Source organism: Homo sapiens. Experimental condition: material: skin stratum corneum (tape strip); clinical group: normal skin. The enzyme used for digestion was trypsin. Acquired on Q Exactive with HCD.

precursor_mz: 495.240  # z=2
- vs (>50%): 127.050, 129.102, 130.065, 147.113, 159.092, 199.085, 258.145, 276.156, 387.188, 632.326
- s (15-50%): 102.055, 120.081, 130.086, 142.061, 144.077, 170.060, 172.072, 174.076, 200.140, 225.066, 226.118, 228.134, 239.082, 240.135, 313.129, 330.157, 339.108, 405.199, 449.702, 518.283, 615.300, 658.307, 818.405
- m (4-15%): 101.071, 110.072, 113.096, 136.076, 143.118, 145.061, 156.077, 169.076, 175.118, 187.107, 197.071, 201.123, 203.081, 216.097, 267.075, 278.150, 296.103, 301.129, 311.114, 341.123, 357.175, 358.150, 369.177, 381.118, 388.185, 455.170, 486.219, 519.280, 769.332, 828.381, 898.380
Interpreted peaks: y5 632.326 | y1-H2O 129.102 | y2 276.156 | Imm-W 159.092 | y3-H2O 387.188 | y1 147.113 | y2-H2O 258.145 | a2 330.157 | y3 405.199 | y4 518.283 | y1-NH3 130.086 | a1 144.077 | int NI-CO 200.140 | y5-NH3 615.300 | y6 818.405 | Imm-E 102.055 | b1 172.072 | int NI 228.134 | b3-NH3 455.170 | int WN 301.129 | int NIE 357.175 | b2 358.150 | b2-NH3 341.123 | int NIEE 486.219
Best candidate: [Carbamidomethyl]-NWNIEEK (85%)
Modified residues: carbamidomethylation on the N-terminus | Chemical formula: C43H64N12O15 | Calculated monoisotopic mass: 988.4614 Da | Intensity explained: 53% | Cleavages seen: 6 of 6 | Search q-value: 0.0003 | From protein: Desmocollin-1 (DSC1, Q08554) | Measured neutral mass: 988.465 Da